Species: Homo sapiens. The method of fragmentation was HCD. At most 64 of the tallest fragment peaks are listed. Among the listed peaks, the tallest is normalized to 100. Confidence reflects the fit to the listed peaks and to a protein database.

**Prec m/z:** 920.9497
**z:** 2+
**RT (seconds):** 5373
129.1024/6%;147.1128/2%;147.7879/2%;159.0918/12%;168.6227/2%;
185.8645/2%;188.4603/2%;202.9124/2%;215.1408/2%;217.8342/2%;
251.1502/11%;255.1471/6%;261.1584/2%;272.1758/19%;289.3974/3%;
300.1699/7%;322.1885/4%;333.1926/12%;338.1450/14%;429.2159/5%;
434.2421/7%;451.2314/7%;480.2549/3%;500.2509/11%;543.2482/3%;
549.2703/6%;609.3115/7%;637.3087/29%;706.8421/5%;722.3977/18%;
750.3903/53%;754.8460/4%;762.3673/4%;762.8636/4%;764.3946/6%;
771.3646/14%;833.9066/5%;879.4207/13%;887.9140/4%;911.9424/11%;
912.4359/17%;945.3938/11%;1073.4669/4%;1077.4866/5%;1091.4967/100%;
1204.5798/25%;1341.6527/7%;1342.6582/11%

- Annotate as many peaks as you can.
  1091.4967 = y9; 750.3903 = b6; 637.3087 = b5; 1204.5798 = y10; 272.1758 = a2; 722.3977 = a6; 912.4359 = precursor-NH3^2; 338.1450 = int(EAH); 771.3646 = y13^2; 879.4207 = y7; 333.1926 = y2; 159.0918 = W immonium; 911.9424 = precursor-H2O^2; 251.1502 = int(HL); 1342.6582 = y11 13C; 500.2509 = b4; 609.3115 = a5; 451.2314 = int(IEAH); 1341.6527 = y11; 434.2421 = y3; 300.1699 = b2; 129.1024 = y1-H2O; 549.2703 = y4; 764.3946 = y6; 1077.4866 = b9; 706.8421 = y12^2; 429.2159 = b3; 762.8636 = y13-NH3^2; 762.3673 = y13-H2O^2; 322.1885 = int(AHL); 754.8460 = b13^2; 147.1128 = y1

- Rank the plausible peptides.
  #1 WIEAHLPDDSKDTWK, probability 99%

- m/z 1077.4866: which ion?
  It is b9 at m/z 1077.4866: the first 9 residues (WIEAHLPDD), charge 1+.

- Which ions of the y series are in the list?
  y1, y2, y3, y4, y6, y7, y9, y10, y11, y12 and y13.

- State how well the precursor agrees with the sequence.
  The theoretical m/z is 920.9469, which gives an error of +3.1 ppm.